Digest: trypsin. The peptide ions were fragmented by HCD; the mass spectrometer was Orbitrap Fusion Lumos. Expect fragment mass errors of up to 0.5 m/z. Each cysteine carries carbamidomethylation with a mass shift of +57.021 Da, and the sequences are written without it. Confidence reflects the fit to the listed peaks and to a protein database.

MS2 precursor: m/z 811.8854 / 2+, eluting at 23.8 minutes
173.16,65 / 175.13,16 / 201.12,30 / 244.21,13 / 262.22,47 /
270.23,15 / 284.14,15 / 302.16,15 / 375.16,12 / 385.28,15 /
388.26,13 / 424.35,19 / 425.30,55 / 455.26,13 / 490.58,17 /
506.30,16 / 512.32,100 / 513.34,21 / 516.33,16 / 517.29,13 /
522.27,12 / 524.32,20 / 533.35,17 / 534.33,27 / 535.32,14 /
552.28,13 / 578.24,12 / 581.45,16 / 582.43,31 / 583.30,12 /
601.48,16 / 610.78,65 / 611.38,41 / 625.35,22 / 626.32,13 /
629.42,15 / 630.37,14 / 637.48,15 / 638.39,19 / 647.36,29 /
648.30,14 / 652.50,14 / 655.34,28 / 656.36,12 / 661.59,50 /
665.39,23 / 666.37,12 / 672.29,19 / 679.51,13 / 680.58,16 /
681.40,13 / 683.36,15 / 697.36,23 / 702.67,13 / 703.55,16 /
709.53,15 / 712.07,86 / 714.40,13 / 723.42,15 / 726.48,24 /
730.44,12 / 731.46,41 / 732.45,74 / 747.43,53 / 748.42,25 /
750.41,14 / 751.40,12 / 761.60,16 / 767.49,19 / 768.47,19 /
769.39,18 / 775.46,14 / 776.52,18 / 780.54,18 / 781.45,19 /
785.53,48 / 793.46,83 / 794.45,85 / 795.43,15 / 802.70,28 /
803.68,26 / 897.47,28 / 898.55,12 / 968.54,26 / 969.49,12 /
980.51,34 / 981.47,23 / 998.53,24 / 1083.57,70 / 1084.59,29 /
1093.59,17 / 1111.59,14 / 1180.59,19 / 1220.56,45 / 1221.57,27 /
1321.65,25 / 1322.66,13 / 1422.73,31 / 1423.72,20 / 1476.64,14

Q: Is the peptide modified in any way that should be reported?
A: None to report.

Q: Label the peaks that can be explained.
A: 262.22 y2 | 425.30 y3 | 512.32 y4 | 625.35 y5 | 726.48 y6 | 968.54 y8 | 1083.57 y9 | 1220.56 y10 | 610.78 y10++ | 1321.65 y11 | 661.59 y11++ | 1422.73 y12 | 712.07 y12++ | 761.60 y13++ | 201.12 b2 | 302.16 b3 | 655.34 b6 | 897.47 b8 | 998.53 b9 | 1111.59 b10 | 1476.64 b13 | 244.21 y2-H2O | 284.14 b3-H2O | 385.28 b4-H2O | 522.27 b5-H2O | 980.51 b9-H2O | 1093.59 b10-H2O | 1180.59 b11-H2O | 173.16 a2 | 513.34 y4 M+1 | 656.36 b6 M+1 | 898.55 b8 M+1 | 969.49 y8 M+1 | 1084.59 y9 M+1 | 1221.57 y10 M+1 | 1322.66 y11 M+1 | 1423.72 y12 M+1

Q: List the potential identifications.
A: TVTTHDNQTISYDK, 0.99

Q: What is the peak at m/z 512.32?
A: That peak, m/z 512.32, is y4: the last 4 residues (SYDK), charge 1+.

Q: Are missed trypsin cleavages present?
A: There are none.